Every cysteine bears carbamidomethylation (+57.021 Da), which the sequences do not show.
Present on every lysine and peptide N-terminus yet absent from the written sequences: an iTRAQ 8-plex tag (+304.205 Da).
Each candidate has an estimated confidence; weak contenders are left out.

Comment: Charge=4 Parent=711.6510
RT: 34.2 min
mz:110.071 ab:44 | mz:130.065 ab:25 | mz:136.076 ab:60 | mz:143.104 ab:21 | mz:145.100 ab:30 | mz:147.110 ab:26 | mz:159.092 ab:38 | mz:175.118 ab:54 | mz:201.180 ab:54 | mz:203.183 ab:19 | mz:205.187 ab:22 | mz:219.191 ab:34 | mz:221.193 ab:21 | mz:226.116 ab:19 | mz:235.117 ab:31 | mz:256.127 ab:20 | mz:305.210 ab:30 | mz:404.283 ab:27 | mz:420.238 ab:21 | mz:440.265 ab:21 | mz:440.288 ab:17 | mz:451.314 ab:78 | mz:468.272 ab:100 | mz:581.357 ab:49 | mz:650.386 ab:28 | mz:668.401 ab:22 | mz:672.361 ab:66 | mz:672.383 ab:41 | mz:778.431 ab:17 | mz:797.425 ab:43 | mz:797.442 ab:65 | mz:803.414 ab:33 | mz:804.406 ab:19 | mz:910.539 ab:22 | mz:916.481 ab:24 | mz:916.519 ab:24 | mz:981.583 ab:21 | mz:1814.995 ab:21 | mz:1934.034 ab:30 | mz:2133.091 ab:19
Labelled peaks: 175.118 y1 +R, 672.361 y6, 803.414 y7 +M, 916.481 y8 +I, 1934.034 y17, 468.272 b1 +Y, 581.357 b2 +I, 668.401 b3 +S, 797.442 b4 +E, 1814.995 b13, 650.386 b3-H2O, 440.288 a1, 235.117 internal PH, 256.127 internal PSA, 110.071 imm(H), 136.076 imm(Y), 305.210 cleaved tag
First choice: YISELAITTRPHQIIMPSAIER [probable]
Modifications: only the fixed ones
Chemical formula: C120[13C]7H211N34[15N]O36S
Bonds covered: 10 of 21
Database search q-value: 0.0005
Organism: Felis catus
Order not shown by the fragments: A6-Q13, P17-E21

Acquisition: Sample: Felis catus. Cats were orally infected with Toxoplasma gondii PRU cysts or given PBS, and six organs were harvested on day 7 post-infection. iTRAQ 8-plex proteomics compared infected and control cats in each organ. Experimental condition: time: 7 days post-infection. Enzyme: trypsin. For these measurements the instrument was TripleTOF 5600.